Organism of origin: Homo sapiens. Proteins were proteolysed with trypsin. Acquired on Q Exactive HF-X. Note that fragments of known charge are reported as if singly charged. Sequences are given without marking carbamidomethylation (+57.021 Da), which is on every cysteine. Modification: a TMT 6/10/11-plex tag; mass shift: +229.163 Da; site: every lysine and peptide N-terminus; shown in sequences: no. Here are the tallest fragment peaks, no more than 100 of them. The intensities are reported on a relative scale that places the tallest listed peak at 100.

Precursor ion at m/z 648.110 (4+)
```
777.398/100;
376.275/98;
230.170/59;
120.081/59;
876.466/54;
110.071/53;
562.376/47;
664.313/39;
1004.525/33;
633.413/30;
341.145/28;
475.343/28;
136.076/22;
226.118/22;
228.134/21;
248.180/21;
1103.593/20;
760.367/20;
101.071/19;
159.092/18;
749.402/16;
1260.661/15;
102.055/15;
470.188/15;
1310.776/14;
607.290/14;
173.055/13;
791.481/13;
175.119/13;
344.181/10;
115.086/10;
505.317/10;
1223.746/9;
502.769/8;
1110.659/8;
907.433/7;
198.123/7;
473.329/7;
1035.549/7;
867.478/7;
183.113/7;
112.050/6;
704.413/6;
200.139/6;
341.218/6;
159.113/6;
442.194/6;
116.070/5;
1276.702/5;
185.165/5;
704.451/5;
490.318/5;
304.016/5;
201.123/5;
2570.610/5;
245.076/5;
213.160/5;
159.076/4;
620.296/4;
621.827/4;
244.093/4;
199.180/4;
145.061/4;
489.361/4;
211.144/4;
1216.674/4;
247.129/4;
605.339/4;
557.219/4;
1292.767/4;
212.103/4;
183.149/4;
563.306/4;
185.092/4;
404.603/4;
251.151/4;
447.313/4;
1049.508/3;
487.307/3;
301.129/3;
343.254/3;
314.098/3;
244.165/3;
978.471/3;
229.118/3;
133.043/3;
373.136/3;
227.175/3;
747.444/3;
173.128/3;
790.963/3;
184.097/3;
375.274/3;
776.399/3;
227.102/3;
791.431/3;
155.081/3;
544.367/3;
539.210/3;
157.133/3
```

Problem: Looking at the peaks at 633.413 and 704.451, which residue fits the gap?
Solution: The interval measures 71.038 and matches alanine (A), residue mass 71.037.

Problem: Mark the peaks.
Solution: 376.275: y1, 475.343: y2, 562.376: y3, 633.413: y4, 704.451: y5, 791.481: y6, 1035.549: y8, 1260.661: y10, 607.290: b3, 664.313: b4, 777.398: b5, 876.466: b6, 1004.525: b7, 1103.593: b8, 1216.674: b9, 544.367: y3-H2O, 621.827: y10-H2O++, 749.402: a5, 145.061: internal-DG-CO, 159.076: internal-SA, 173.055: internal-DG, 183.149: internal-IP-CO, 185.165: internal-LV-CO, 198.123: internal-PQ-CO, 199.180: internal-II-CO, 200.139: internal-VQ-CO, 211.144: internal-IP, 213.160: internal-LV, 226.118: internal-PQ, 227.175: internal-II, 228.134: internal-VQ, 244.093: internal-QD, 245.076: internal-DE, 341.145: internal-PQD, 341.218: internal-LVQ, 373.136: internal-QDE, 470.188: internal-PQDE, 557.219: internal-PQDES, 101.071: imm Q, 102.055: imm E, 120.081: imm F, 230.170: tag ion

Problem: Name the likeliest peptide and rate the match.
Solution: DFDGLVQVIIPQDESAASVK, probability 0.99

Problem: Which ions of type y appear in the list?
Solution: y1, y2, y3, y4, y5, y6, y8 and y10.

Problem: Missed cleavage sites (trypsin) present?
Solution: Missed cleavages: none.

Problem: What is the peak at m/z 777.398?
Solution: For m/z 777.398, the assignment is b5: the first 5 residues (DFDGL), charge 1+.

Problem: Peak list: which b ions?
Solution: b3, b4, b5, b6, b7, b8 and b9.